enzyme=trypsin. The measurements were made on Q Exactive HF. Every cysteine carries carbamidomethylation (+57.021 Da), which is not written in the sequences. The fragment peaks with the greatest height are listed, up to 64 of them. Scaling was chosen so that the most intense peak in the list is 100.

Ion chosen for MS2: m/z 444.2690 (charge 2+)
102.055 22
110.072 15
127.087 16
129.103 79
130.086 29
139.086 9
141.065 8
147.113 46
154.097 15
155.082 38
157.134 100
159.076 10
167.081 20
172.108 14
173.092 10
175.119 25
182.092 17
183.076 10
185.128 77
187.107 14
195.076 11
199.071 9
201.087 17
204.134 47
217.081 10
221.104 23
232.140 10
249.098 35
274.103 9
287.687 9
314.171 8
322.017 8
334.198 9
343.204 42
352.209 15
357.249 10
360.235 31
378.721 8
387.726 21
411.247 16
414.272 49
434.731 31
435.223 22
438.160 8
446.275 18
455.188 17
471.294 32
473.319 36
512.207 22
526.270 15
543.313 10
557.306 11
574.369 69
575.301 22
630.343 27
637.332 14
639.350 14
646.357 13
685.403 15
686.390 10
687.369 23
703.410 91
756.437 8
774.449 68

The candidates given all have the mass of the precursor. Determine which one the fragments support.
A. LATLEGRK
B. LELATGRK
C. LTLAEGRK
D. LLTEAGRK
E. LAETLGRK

Choice E (LAETLGRK).

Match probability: 99%
What each peak is:
- E immonium, 102.055
- y1-H2O, 129.103
- y1-NH3, 130.086
- y1, 147.113
- a2, 157.134
- internal AE-CO, 173.092
- internal AE-H2O, 183.076
- b2, 185.128
- internal AE, 201.087
- y5^2, 287.687
- b3, 314.171
- y6^2, 352.209
- y3, 360.235
- y7-H2O^2, 378.721
- y7^2, 387.726
- y4, 473.319
- y5, 574.369
- y6-H2O, 685.403
- y6-NH3, 686.390
- y6, 703.410
- y7-H2O, 756.437
- y7, 774.449